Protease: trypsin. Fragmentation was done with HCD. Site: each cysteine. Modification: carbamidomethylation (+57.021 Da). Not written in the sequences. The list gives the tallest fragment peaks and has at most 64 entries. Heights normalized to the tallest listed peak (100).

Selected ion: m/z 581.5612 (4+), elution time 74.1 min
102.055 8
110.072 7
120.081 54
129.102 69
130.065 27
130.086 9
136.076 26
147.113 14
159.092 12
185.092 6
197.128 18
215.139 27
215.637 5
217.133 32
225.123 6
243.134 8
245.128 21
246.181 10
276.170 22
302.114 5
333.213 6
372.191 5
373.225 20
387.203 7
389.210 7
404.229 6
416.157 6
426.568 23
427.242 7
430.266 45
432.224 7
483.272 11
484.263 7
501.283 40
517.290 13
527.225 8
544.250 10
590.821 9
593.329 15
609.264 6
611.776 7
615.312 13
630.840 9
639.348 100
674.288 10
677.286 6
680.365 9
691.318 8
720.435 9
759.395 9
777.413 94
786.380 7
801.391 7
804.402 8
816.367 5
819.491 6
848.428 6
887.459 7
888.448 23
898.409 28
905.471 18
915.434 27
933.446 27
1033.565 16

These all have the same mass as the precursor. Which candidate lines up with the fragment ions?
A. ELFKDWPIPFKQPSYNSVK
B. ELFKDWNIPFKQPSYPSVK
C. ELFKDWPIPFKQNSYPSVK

Choice B, ELFKDWNIPFKQPSYPSVK.

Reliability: 0.99
Matched peaks: a1 = 102.055; immonium F = 120.081; y1-18 = 129.102; y1-17 = 130.086; immonium Y = 136.076; y1 = 147.113; immonium W = 159.092; internal-PS = 185.092; a2 = 215.139; y4^2 = 215.637; internal-PF-28 = 217.133; b2-18 = 225.123; b2 = 243.134; internal-PF = 245.128; y2 = 246.181; internal-FK = 276.170; internal-DW = 302.114; y3 = 333.213; b3-18 = 372.191; internal-PFK = 373.225; y7^2 = 389.210; internal-FKQ = 404.229; internal-DWN = 416.157; y11^3 = 426.568; y4 = 430.266; y16^4 = 484.263; internal-PFKQ = 501.283; y9^2 = 517.290; internal-KDWN = 544.250; y10^2 = 590.821; y5 = 593.329; b5-18 = 615.312; y11-17^2 = 630.840; y11^2 = 639.348; y6 = 680.365; y7 = 777.413; b6-18 = 801.391; y8-18 = 887.459; y8-17 = 888.448; y8 = 905.471; b7-18 = 915.434; b7 = 933.446; y9 = 1033.565